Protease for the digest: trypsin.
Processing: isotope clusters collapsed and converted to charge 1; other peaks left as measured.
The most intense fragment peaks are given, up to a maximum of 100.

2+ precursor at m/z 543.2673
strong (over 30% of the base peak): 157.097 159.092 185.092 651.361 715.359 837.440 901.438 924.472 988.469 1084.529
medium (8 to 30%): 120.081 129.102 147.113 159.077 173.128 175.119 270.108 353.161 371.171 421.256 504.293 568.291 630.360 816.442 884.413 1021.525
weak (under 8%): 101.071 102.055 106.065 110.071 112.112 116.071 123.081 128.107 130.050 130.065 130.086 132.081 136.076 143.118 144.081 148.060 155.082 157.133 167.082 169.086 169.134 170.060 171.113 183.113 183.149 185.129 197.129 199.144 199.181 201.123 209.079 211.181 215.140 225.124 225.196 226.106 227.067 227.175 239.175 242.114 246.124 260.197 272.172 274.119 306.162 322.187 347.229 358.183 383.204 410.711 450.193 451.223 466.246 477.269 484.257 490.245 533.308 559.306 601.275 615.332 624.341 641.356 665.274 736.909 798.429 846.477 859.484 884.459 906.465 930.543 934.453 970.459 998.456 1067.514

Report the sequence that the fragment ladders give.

Precursor m/z = 543.2673, charge = 2+, neutral mass = 1084.520 Da.

y ions, from the C-terminus, starting at water plus a proton (19.018):
y1 175.119: +156.101 = R
y2 322.187: +147.068 = F
y3 421.256: +99.069 = V
y4 568.291: +147.035 = M(+15.99)
y5 715.359: +147.068 = F
y6 901.438: +186.079 = W
y7 988.469: +87.031 = S
Whole peptide (MH+) minus the last y ion: 97.06 = P

b-ion series, N-terminus onward, starting at 1.007 (a proton):
b2 185.092: +184.085 = a gap that fits P + S (order open)
b3 371.171: +186.079 = W
b5 665.274: +294.103 = a gap that fits F + M(+15.99), or M + Y (order open)
From the last b ion up to MH+ less water: 402.24 = a gap, left open

The spectrum matches PSWFM(ox)VFR, whose calculated mass is 1084.516 Da.

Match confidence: 99%
Peak assignments: 175.119: y1+, 322.187: y2+, 421.256: y3+, 568.291: y4+, 715.359: y5+, 358.183: y5++, 901.438: y6+, 451.223: y6++, 988.469: y7+, 185.092: b2+, 371.171: b3+, 665.274: b5+, 504.293: y4-CH4SO+, 651.361: y5-CH4SO+, 837.440: y6-CH4SO+, 884.413: y6-NH3+, 924.472: y7-CH4SO+, 970.459: y7-H2O+, 167.082: b2-H2O+, 353.161: b3-H2O+, 601.275: b5-CH4SO+, 157.097: a2+, 246.124: SW-CO internal, 274.119: SW internal, 120.081: immonium F, 159.092: immonium W